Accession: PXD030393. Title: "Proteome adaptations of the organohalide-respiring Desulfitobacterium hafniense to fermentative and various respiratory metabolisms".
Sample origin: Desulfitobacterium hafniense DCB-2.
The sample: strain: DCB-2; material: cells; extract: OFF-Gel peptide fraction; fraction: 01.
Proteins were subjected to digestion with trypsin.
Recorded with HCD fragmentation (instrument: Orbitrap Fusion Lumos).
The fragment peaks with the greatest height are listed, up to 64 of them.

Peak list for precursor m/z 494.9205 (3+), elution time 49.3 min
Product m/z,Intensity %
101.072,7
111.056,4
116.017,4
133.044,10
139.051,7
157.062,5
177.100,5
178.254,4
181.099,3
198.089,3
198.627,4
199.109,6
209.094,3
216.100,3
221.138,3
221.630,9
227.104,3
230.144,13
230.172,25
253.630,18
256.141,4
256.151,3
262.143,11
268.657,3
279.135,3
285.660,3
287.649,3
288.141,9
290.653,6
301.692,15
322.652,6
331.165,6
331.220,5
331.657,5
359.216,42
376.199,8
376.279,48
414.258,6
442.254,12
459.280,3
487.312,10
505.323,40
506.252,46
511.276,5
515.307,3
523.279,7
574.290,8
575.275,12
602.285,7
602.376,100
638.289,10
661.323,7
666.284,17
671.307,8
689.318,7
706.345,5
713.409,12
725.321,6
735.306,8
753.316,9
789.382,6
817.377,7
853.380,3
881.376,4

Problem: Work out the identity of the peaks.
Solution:
y3	602.376
y1	376.279
b2	506.252
b1	359.216
y2	505.323
intact tag	230.172
b3	666.284
y3^2	301.692
y4-NH3	713.409
b2-CH4SO	442.254
imm C(cam)	133.044
a3	638.289
y2-H2O	487.312
b4	753.316
b4-H2O	735.306
imm Q	101.072
b5-CH4SO	817.377
b4-CH4SO	689.318
b3-CH4SO	602.285
internal PE-CO	199.109
a4	725.321
a1	331.220
b5	881.376
a5	853.380
internal SQ-H2O	198.089
internal PE-H2O	209.094
internal SQ	216.100
internal PE	227.104

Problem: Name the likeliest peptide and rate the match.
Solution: (+229.16)-EM(+15.99)C(+57.02)SQPEK(+229.16)
Confidence: 0.99
Close rivals: none

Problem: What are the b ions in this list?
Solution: b1, b2, b3, b4 and b5.

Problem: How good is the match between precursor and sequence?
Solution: Taking 494.9159 as the calculated m/z, the error equals +9.2 ppm.